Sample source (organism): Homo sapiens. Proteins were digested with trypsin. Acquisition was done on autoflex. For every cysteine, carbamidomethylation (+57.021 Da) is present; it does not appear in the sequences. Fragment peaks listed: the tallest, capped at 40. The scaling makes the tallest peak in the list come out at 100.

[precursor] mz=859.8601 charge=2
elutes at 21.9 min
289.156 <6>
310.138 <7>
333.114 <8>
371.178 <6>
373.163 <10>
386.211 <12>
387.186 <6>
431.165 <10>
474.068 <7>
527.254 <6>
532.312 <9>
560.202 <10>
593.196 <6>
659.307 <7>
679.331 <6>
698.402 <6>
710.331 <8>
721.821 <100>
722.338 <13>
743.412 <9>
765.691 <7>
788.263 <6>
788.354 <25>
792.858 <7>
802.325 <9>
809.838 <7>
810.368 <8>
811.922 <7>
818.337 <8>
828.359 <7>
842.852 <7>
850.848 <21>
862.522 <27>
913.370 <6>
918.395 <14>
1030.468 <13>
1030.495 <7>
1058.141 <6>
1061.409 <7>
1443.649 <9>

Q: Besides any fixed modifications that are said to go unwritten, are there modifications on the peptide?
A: Affirmative: oxidation on M1.

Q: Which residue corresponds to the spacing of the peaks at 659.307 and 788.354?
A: The gap comes to 129.047. The residue that fits is glutamate (E), residue mass 129.043.

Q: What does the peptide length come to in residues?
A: Residue count: 16.

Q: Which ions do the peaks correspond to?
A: y3 +GGR 289.156, y4 +P 386.211, y7 +EGS 659.307, y8 +E 788.354, y10 +LE 1030.468, y14²⁺ 721.821, b4 431.165, b5 +E 560.202, b7 +EL 802.325, b3-CH4SO 310.138, b8-H2O 913.370, parent-H2O²⁺ 850.848

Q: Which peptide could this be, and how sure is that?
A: M(ox)EPGEELEEEGSPGGR
Conf.: high

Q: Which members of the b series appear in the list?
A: b4, b5 and b7.